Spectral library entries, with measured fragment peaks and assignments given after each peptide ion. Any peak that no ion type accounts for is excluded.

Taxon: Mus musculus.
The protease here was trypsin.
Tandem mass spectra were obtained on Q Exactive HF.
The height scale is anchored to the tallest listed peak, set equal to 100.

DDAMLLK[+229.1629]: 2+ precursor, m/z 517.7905
(159.08, 4) "internal-DA-CO"
(175.09, 6) "internal-AM-CO"
(187.07, 3) "internal-DA"
(203.07, 23) "a2"
(203.08, 6) "internal-AM"
(230.17, 70) "cleaved tag"
(231.06, 100) "b2"
(274.10, 15) "a3"
(284.09, 4) "b3-H2O"
(302.10, 67) "b3"
(359.25, 5) "y1-NH3"
(376.28, 100) "y1"
(489.36, 82) "y2"
(602.44, 36) "y3"
(733.48, 6) "y4"
Probability: 95%

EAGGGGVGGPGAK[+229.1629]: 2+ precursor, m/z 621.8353
(155.08, 13) "internal-GP"
(172.07, 10) "internal-GGG"
(173.09, 12) "a2"
(183.08, 18) "b2-H2O"
(201.09, 7) "b2"
(212.10, 13) "internal-GGP"
(226.12, 7) "internal-PGA"
(229.09, 21) "internal-GGGG"
(230.17, 73) "cleaved tag"
(240.10, 8) "b3-H2O"
(243.11, 6) "internal-AGGG"
(269.12, 13) "internal-GGPG"
(283.14, 9) "internal-GPGA"
(297.12, 24) "b4-H2O"
(315.13, 4) "b4"
(354.14, 54) "b5-H2O"
(376.28, 81) "y1"
(411.16, 33) "b6-H2O"
(429.17, 7) "b6"
(447.31, 29) "y2"
(504.33, 39) "y3"
(567.25, 4) "b8-H2O"
(601.39, 88) "y4"
(658.41, 46) "y5"
(715.43, 100) "y6"
(814.50, 9) "y7"
Probability: 99%

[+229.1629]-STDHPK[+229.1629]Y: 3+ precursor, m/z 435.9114
(136.08, 14) "Y immonium"
(182.08, 4) "y1"
(225.10, 2) "internal-DH-CO"
(230.17, 71) "cleaved tag"
(235.12, 1) "internal-HP"
(253.09, 2) "internal-DH"
(289.21, 3) "a1"
(317.20, 8) "b1"
(335.67, 6) "b4²⁺"
(390.25, 4) "a2"
(400.24, 3) "b2-H2O"
(418.25, 8) "b2"
(427.32, 2) "internal-PK[+229.1629]-CO"
(455.32, 10) "internal-PK[+229.1629]"
(515.27, 4) "b3-H2O"
(533.28, 100) "b3"
(539.34, 28) "y2"
(636.39, 23) "y3"
(642.34, 6) "a4"
(652.32, 4) "b4-H2O"
(670.34, 6) "b4"
Probability: 99%

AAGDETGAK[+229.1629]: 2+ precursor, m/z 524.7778
(143.08, 38) "b2"
(145.06, 8) "internal-GD-CO"
(173.06, 16) "internal-GD"
(200.10, 12) "b3"
(213.09, 10) "internal-ET-H2O"
(217.08, 5) "internal-DE-CO"
(230.17, 80) "cleaved tag"
(231.10, 8) "internal-ET"
(244.09, 17) "internal-AGD"
(245.08, 11) "internal-DE"
(284.09, 4) "internal-GDE-H2O"
(302.10, 9) "internal-GDE"
(315.13, 8) "b4"
(376.28, 82) "y1"
(447.31, 33) "y2"
(504.33, 100) "y3"
(587.37, 4) "y4-H2O"
(605.38, 61) "y4"
(716.42, 9) "y5-H2O"
(734.43, 11) "y5"
Probability: 99%

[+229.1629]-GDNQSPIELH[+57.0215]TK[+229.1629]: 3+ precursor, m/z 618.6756
(183.15, 24) "internal-PI-CO"
(211.14, 13) "internal-PI"
(230.17, 100) "cleaved tag"
(280.18, 5) "internal-LH[+57.0215]-CO"
(287.19, 9) "b1"
(296.14, 14) "internal-H[+57.0215]T"
(308.17, 19) "internal-LH[+57.0215]"
(327.20, 24) "y3-H2O²⁺"
(336.21, 20) "y3²⁺"
(340.19, 17) "internal-PIE"
(376.28, 87) "y1"
(402.22, 32) "b2"
(437.21, 6) "internal-ELH[+57.0215]"
(459.31, 8) "y2-H2O"
(477.32, 85) "y2"
(488.27, 6) "a3"
(516.26, 30) "b3"
(616.33, 23) "a4"
(644.32, 51) "b4"
(653.39, 11) "y3-H2O"
(671.40, 25) "y3"
(703.36, 20) "a5"
(713.34, 38) "b5-H2O"
(731.35, 62) "b5"
(784.49, 7) "y4"
(913.49, 10) "a7"
(913.53, 5) "y5"
(941.49, 11) "b7"
(1042.53, 5) "a8"
(1070.53, 20) "b8"
(1183.61, 5) "b9"
Probability: 90%